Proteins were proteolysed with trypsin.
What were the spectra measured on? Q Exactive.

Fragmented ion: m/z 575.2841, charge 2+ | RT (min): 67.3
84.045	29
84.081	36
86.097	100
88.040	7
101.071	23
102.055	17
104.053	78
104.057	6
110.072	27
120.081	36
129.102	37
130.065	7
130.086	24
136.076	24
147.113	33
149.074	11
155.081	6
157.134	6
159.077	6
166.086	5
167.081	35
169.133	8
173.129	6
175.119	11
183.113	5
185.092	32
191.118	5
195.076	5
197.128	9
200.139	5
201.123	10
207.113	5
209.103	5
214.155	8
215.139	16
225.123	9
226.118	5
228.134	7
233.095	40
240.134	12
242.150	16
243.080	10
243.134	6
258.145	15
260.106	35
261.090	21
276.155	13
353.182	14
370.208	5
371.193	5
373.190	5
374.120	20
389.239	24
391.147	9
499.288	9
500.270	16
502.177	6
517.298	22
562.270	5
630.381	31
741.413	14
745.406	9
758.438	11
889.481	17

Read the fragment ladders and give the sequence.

The precursor, m/z 575.2841 with charge state 2+, has neutral mass 1148.554 Da.

For the y series, read from the C-terminus and start from water plus a proton (19.018):
y1 147.113: +128.095 = K
y2 276.155: +129.042 = E
y3 389.239: +113.084 = L/I
y4 517.298: +128.059 = Q
y5 630.381: +113.083 = L/I
y6 758.438: +128.057 = Q
y7 889.481: +131.043 = M
Subtract the last y ion from the whole peptide (MH+): 260.08 = a mass that would fit E + M

Partial sequence: {260.08}MQLQLEK. Mass does not tell L from I, so L stands for either.

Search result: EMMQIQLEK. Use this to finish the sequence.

260.08 Da is EM, whose residues add up to 260.083.
Total: 1148.557 Da calculated, 1148.554 Da from the precursor.

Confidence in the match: 0.99
Ion assignments:
84.045  Imm-E-H2O
84.081  Imm-K-NH3
86.097  Imm-L/I
101.071  Imm-Q
102.055  a1
104.053  Imm-M
129.102  y1-H2O
130.086  y1-NH3
147.113  y1
214.155  internal QI-CO
215.139  internal LE-CO
225.123  internal LE-H2O
233.095  a2
242.150  internal QI
243.080  b2-H2O
243.134  internal LE
258.145  y2-H2O
260.106  internal MQ
261.090  b2
276.155  y2
353.182  internal QLE-H2O
370.208  internal QIQ
371.193  internal QLE
373.190  internal MQI
374.120  b3-H2O
389.239  y3
391.147  internal MMQ
499.288  y4-H2O
500.270  y4-NH3
502.177  b4-H2O
517.298  y4
630.381  y5
741.413  y6-NH3
758.438  y6
889.481  y7